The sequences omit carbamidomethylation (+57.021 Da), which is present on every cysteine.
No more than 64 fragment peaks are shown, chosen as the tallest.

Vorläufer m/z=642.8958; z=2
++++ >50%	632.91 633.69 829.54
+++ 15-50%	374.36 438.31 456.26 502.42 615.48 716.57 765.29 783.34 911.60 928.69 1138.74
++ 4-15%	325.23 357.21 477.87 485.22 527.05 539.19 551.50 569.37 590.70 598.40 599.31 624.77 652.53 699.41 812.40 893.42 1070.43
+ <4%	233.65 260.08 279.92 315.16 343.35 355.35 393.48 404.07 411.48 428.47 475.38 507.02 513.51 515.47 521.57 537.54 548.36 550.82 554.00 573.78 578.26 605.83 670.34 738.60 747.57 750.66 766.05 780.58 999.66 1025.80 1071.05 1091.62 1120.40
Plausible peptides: {"ITAAVITLQNLK": "99%"}
Modifications: none
Molecular formula: C58H105N15O17
Calculated mass: 1283.7813 Da
Precursor error: -3.3 ppm
Explained intensity: 69%
Bonds covered: 9 of 11
Source protein: Uncharacterized protein (M408DRAFT_59130, A0A0C3BBU8)
Position in protein: 66-77
Measured neutral mass: 1283.777 Da
Identified fragments: 260.08 [y2], 357.21 [b4], 374.36 [y3], 428.47 [a5], 438.31 [b5-H2O], 456.26 [b5], 502.42 [y4], 551.50 [b6-H2O], 569.37 [b6], 598.40 [y5-NH3], 615.48 [y5], 633.69 [parent-H2O^2+], 652.53 [b7-H2O], 670.34 [b7], 699.41 [y6-NH3], 716.57 [y6], 783.34 [b8], 812.40 [y7-NH3], 829.54 [y7], 911.60 [b9], 928.69 [y8], 999.66 [y9], 1025.80 [b10], 1138.74 [b11]

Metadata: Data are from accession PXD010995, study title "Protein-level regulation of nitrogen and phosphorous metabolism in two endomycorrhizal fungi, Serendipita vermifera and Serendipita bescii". The sample derives from Serendipita vermifera MAFF 305830. Conditions of this sample: method: 2D LC-MS/MS, LTQ Orbitrap. Cleaved with trypsin. The fragment scans are low resolution (about ±0.5 m/z).